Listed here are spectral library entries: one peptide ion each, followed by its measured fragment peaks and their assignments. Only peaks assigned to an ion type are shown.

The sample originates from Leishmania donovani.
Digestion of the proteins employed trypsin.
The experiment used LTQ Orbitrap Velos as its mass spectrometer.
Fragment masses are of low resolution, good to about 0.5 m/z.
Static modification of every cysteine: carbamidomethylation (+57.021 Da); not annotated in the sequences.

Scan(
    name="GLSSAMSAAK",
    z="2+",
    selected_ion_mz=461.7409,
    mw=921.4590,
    mz=[143.04,171.06,200.05,218.09,333.28,376.18,416.24,433.17,489.26,507.18,547.30,578.31,665.32,752.36,776.32],
    relInt=[513,679,956,353,282,377,395,548,307,672,316,697,316,999,269],
    label=["a2+","b2+","y2-H2O+","y2+","y7++","y4+","b5+","y9++","y5-H2O+","y5+","b6+","y6+","y7+","y8+","b9+"]
)
Est. probability: 99%

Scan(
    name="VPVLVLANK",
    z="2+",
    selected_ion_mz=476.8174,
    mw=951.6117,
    mz=[169.01,197.02,296.17,332.20,409.24,427.40,445.25,508.31,544.29,621.30,657.38,756.54,788.43,806.49,853.45],
    relInt=[291,371,214,265,316,401,414,145,716,198,999,636,148,156,367],
    label=["a2+","b2+","b3+","y3+","b4+","y8++","y4+","b5+","y5+","b6+","y6+","y7+","b8-H2O+","b8+","y8+"]
)
Est. probability: 99%